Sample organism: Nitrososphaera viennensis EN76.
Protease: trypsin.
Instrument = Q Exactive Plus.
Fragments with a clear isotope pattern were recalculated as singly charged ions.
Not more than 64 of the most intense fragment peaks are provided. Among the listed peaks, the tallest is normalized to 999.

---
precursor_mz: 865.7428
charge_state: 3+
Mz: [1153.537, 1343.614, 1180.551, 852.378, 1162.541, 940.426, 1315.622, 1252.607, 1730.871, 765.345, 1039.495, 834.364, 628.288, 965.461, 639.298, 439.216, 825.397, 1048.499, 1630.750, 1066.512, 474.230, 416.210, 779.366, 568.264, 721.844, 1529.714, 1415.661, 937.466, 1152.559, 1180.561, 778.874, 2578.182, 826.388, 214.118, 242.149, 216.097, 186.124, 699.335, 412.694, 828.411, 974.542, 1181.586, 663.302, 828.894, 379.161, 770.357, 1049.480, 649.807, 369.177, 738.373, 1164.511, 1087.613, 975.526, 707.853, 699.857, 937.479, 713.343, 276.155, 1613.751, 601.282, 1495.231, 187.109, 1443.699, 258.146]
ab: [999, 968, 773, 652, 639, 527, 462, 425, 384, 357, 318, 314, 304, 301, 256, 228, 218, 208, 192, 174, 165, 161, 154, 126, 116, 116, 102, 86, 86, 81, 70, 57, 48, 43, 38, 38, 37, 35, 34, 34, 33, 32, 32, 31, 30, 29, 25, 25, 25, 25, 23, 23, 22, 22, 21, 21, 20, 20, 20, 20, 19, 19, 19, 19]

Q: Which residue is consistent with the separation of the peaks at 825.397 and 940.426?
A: A residue mass of 115.027, that of aspartate (D), matches the observed gap of 115.029.

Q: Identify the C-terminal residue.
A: That is lysine (K).

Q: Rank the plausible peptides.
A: RMQPDHSITNYVNVDSVAEYEK
Confidence in the match: near certain, 99%

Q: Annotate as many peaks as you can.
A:
mz,ion
1153.54,y10
1343.61,b11
1180.55,b10
852.38,b7
1162.54,b10-H2O
940.43,y8
1315.62,a11
1252.61,y11
765.35,b6
1039.50,y9
834.36,b7-H2O
628.29,b5
965.46,b8
639.30,y5
439.22,y3
825.40,y7
1048.50,b9-H2O
1630.75,y14
1066.51,b9
474.23,b8-H2O(2+)
416.21,b3
568.26,y4
721.84,b12(2+)
1529.71,y13
1415.66,y12
937.47,a8
1152.56,a10
778.87,b13(2+)
214.12,int. VN
216.10,int. TN
186.12,int. VN-CO
699.34,y12-H2O(2+)
828.41,b14(2+)
663.30,b11-H2O(2+)
379.16,int. TNY
770.36,b13-NH3(2+)
1049.48,b9-NH3
738.37,y6
276.16,y2
1613.75,y14-NH3
187.11,int. SV
258.15,y2-H2O

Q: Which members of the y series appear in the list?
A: y2, y3, y4, y5, y6, y7, y8, y9, y10, y11, y12, y13 and y14.

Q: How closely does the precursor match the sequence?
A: theoretical_mz=865.7430; error=-0.2 ppm.